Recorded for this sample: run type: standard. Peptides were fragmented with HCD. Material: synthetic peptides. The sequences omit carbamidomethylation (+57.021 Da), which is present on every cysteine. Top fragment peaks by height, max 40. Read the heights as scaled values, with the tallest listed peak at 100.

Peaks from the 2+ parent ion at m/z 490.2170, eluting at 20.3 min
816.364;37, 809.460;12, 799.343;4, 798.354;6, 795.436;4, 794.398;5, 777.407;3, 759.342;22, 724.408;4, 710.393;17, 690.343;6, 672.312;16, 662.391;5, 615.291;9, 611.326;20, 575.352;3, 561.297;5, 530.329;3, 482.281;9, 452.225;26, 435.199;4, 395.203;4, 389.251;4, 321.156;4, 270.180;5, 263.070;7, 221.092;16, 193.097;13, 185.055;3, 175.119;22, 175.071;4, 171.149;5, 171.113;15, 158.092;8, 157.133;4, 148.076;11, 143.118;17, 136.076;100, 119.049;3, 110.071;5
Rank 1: YGSGYGGYR [firm, 99%]
Elemental formula: C44H58N12O14; Calculated monoisotopic mass: 978.4195 Da; Precursor error: -0.1 ppm; Intensity explained: 62%; Precursor neutral mass: 978.419 Da; Order taken from the database: G7-Y8
Fragment assignments: 175.119 y1 | 395.203 y3 | 452.225 y4 | 615.291 y5 | 672.312 y6 | 759.342 y7 | 816.364 y8 | 221.092 b2 | 158.092 y1-NH3 | 321.156 y2-NH3 | 435.199 y4-NH3 | 798.354 y8-H2O | 799.343 y8-NH3 | 193.097 a2 | 136.076 imm. Y